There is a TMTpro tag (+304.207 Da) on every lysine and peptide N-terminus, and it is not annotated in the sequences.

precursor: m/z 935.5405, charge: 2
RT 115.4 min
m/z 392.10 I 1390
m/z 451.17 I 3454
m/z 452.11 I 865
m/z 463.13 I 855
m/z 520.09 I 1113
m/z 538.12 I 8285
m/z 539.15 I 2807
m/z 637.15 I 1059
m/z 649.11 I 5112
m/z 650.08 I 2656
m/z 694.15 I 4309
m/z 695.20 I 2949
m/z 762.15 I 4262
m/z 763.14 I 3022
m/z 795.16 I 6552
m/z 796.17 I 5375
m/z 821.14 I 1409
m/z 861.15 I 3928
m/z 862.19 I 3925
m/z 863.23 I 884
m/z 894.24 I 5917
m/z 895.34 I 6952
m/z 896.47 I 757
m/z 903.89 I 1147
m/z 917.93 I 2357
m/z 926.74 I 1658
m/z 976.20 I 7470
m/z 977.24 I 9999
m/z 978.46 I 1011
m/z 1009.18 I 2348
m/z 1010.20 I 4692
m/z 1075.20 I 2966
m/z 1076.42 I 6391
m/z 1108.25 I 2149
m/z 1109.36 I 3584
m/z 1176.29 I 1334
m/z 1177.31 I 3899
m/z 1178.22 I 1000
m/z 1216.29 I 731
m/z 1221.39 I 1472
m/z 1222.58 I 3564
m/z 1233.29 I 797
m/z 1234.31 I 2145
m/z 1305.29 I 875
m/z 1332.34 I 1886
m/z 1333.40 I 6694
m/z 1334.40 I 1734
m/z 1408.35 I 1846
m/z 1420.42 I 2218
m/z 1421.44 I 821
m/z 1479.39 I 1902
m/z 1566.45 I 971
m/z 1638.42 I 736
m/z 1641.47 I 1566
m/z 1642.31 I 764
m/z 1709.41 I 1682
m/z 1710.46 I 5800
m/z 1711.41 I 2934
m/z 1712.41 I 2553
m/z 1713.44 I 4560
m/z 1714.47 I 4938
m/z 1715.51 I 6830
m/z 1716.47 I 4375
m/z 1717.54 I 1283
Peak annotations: 451.17 is y1; 538.12 is y2; 637.15 is y3; 694.15 is y4; 795.16 is y5; 894.24 is y6; 1009.18 is y7; 1108.25 is y8; 1221.39 is y9; 392.10 is b1; 463.13 is b2; 520.09 is b3; 649.11 is b4; 762.15 is b5; 861.15 is b6; 976.20 is b7; 1075.20 is b8; 1176.29 is b9; 1233.29 is b10; 1332.34 is b11; 1216.29 is b10-NH3; 452.11 is y1 iso1; 539.15 is y2 iso1; 650.08 is b4 iso1
Match: SAGEIVDVTGVSK
Probability correct: 99%
Could also be: n/a
PTMs: only the fixed ones
Chemical formula: C69[13C]14H142N16[15N]4O27
Theoretical neutral mass: 1869.0704 Da
Precursor error: -2.1 ppm
Intensity explained: 38%
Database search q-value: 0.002
Neutral mass: 1869.066 Da
Cleavage: one end was not made by the enzyme

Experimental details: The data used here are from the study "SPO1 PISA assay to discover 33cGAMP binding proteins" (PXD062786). The sample under study is from Bacillus phage SPO1. Conditions of this sample: material: phage-infected cell lysate; extract: soluble protein after heat treatment (PISA); multiplexed conditions: buffer control, 3′3′-cGAMP 200 µM, 3′3′-cGG 200 µM; heat gradient 48–58 °C. Protein cleavage by trypsin. Mass spectrometer: Orbitrap Eclipse. Fragmentation method: CID. Low-resolution MS/MS; allow 0.5 m/z on fragment masses.